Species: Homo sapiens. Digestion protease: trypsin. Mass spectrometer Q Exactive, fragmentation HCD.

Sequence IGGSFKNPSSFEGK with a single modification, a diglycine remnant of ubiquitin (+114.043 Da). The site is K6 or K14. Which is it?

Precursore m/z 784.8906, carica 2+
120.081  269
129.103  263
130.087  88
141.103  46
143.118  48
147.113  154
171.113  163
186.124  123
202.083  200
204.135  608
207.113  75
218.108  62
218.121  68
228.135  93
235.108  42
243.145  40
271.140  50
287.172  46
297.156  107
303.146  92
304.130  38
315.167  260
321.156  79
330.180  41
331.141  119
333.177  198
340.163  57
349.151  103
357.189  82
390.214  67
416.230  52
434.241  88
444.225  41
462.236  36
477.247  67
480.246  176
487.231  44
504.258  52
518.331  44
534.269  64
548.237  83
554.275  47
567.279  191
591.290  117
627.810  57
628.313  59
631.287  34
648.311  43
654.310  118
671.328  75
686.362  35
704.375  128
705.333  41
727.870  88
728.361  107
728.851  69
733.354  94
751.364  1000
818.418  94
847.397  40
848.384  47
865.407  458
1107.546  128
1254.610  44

Placement on K6 fits y2 at 204.135, y3 at 333.177 and y7 at 751.364; placement on K14 does not. The residue carrying it is K6: IGGSFK[GG]NPSSFEGK.

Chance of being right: 99%
Ions assigned:
y1	147.113
y2	204.135
y3	333.177
y4	480.246
y5	567.279
y6	654.310
y7	751.364
y8	865.407
y9	1107.546
y9++	554.275
y10	1254.610
y10++	627.810
y11++	671.328
b2	171.113
b3	228.135
b4	315.167
b5	462.236
b6	704.375
b7	818.418
y1-H2O	129.103
y1-NH3	130.087
y2-H2O	186.124
y7-H2O	733.354
y8-H2O	847.397
y8-NH3	848.384
b4-H2O	297.156
b5-H2O	444.225
b6-H2O	686.362
a2	143.118
a4	287.172
a5	434.241
internal-GGS	202.083
internal-SF-CO	207.113
internal-SF	235.108
internal-GGSF	349.151
internal-K[GG]N	357.189
internal-FK[GG]	390.214
internal-SFK[GG]	477.247
internal-FK[GG]N	504.258
internal-GSFK[GG]	534.269
internal-PSSFE	548.237
internal-SFK[GG]N	591.290
imm. F	120.081
y10++ M+1	628.313